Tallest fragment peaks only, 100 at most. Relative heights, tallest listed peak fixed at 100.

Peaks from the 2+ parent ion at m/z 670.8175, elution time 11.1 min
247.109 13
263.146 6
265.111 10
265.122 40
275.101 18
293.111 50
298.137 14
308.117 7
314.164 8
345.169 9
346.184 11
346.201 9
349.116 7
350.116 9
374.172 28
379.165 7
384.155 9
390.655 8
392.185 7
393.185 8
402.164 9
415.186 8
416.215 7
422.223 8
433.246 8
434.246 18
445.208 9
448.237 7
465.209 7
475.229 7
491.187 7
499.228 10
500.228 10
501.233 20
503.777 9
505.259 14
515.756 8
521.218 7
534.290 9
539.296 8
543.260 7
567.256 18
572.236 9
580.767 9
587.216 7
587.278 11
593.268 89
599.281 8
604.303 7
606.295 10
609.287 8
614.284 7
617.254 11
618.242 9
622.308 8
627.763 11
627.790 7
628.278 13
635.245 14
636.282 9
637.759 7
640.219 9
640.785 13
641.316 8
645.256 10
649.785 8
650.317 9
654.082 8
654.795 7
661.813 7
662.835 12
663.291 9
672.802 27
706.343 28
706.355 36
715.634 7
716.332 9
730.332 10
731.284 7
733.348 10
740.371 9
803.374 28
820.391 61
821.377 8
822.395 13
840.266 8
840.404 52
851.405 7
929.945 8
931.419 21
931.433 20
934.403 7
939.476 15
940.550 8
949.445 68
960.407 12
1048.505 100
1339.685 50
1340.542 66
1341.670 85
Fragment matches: y(4)+ = 433.25 | y(5)+ = 593.27 | y(6)+ = 706.36 | y(7)+ = 820.39 | y(8)+ = 949.45 | y(8)++ = 475.23 | y(9)+ = 1048.51 | y(10)++ = 606.30 | b(2)+ = 293.11 | b(3)+ = 392.19 | b(4)+ = 521.22 | y(4)-NH3+ = 416.22 | y(6)-NH3++ = 345.17 | y(7)-NH3+ = 803.37 | y(8)-H2O+ = 931.43 | y(9)-H2O++ = 515.76 | b(2)-H2O+ = 275.10 | b(3)-H2O+ = 374.17 | b(5)-H2O+ = 617.25 | b(5)-NH3+ = 618.24 | b(6)-H2O+ = 730.33 | a(2)+ = 265.12 | precursor-H2O++ = 661.81
Matches:
#1 EYVENLC(cam)SAQK (confidence 90%)
Elemental formula: C56H89N15O21S
Theoretical neutral mass: 1339.6078 Da
Explained intensity: 39%
Taxon: Akkermansia muciniphila
Order not shown by the fragments: S8-K11

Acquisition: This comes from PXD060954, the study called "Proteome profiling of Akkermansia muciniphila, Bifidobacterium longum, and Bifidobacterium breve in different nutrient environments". Taxonomy: Akkermansia muciniphila ATCC BAA-835. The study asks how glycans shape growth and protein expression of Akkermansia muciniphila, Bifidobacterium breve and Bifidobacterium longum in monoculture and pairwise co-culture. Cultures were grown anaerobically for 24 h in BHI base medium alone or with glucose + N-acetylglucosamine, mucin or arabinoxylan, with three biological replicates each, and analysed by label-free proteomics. Enzymatic digestion was performed using trypsin. The spectra were recorded on timsTOF Pro.